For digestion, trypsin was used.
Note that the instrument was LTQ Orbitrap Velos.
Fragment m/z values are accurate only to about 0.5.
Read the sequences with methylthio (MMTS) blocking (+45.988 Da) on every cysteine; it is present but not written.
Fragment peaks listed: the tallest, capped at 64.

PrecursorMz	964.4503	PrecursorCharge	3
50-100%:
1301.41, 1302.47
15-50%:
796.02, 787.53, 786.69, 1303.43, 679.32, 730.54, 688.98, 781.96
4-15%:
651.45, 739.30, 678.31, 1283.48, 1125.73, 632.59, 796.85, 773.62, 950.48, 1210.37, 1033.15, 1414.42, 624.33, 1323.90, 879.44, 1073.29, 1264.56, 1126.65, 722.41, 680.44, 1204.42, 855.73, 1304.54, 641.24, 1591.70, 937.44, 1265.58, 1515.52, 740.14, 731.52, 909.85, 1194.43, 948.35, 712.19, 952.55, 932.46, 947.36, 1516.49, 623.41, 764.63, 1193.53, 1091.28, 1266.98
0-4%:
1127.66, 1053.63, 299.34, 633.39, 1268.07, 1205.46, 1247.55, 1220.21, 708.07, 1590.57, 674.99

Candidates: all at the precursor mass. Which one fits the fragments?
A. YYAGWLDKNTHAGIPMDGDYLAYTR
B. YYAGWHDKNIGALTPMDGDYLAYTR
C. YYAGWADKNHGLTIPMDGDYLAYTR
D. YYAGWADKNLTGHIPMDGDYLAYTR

C

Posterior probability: 0.99
Labelled peaks:
mz,ion
641.24,b5
651.45,y11++
688.98,b12++ or y18+++
712.19,b6
730.54,b13-H2O++
739.30,b13++
786.69,b14-H2O++ or y6
796.02,b14++
909.85,b16++
1033.15,y18++
1053.63,b19++
1073.29,y9
1204.42,y10
1205.46,y10 isotope
1247.55,y22++
1283.48,y11-H2O or y23++
1301.41,y11
1302.47,y11 isotope
1414.42,y12
1515.52,y13
1516.49,y13 isotope
1590.57,b14